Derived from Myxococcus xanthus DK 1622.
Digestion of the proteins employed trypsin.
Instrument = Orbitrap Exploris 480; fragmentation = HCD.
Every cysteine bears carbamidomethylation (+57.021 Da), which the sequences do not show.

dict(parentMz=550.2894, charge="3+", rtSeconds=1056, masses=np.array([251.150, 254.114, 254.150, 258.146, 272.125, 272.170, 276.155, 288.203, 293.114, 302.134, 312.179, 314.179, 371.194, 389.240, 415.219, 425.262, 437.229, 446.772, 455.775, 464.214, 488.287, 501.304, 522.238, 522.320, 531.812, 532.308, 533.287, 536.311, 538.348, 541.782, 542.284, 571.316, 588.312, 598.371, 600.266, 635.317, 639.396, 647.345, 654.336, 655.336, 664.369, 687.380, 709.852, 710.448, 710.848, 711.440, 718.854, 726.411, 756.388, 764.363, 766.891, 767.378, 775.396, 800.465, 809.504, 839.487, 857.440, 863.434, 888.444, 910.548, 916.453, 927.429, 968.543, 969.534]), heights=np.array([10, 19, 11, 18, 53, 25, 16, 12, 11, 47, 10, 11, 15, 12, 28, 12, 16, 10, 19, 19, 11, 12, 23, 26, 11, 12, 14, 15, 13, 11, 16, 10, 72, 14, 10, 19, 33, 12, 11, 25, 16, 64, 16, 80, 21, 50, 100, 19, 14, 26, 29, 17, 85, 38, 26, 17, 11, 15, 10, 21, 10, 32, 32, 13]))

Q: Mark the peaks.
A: 258.146 = y2-H2O, 276.155 = y2, 314.179 = b5(2+), 389.240 = y3, 536.311 = y4, 647.345 = y5-NH3, 654.336 = y10(2+), 664.369 = y5, 709.852 = y11-H2O(2+), 718.854 = y11(2+), 756.388 = b6, 766.891 = y12-NH3(2+), 775.396 = y12(2+), 857.440 = b7

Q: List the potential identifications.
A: {"VLEREETQQFLEK": "near certain, 99%"}

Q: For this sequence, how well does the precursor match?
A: theoretical_mz=550.2895; error=-0.3 ppm.

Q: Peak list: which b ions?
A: b5, b6 and b7.